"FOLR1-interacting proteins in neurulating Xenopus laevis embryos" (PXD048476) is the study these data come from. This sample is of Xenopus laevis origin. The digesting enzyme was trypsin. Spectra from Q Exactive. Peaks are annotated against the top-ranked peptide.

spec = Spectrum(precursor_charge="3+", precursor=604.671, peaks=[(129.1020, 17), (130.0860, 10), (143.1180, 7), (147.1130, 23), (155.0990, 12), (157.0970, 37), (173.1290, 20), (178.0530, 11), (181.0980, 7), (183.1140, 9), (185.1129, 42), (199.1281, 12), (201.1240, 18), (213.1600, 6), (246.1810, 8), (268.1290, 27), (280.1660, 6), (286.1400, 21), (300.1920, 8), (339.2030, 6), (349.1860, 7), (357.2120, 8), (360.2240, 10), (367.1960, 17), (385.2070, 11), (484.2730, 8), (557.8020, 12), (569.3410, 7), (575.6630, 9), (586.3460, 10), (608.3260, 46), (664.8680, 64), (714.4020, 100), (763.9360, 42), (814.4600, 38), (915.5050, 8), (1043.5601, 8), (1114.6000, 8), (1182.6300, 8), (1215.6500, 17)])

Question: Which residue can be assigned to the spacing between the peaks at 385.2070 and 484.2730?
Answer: For a gap of 99.0660, the match is valine (V), with residue mass 99.0684.

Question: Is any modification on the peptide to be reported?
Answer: No.

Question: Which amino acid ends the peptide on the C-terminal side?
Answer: Lysine, symbol K.

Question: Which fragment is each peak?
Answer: y1 +K at 147.1130; y2 +V at 246.1810; y3 +N at 360.2240; y8 at 915.5050; y9 +Q at 1043.5601; y10 +A at 1114.6000; y10^2 at 557.8020; y11 +T at 1215.6500; y11^2 at 608.3260; y12^2 +I at 664.8680; y13^2 +V at 714.4020; y14^2 +V at 763.9360; y15^2 +T at 814.4600; y16^3 +P at 575.6630; b3 +SPT at 286.1400; b4 +V at 385.2070; b5 +V at 484.2730; y1-H2O at 129.1020; y1-NH3 at 130.0860; b3-H2O at 268.1290; b4-H2O at 367.1960; a2 at 157.0970; a4 at 357.2120; internal TV-CO at 173.1290; internal TV-H2O at 183.1140; internal TV at 201.1240; internal VI at 213.1600; internal TVV at 300.1920

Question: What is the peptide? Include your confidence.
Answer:
  SPTVVITAQAVRNDNVK (very high)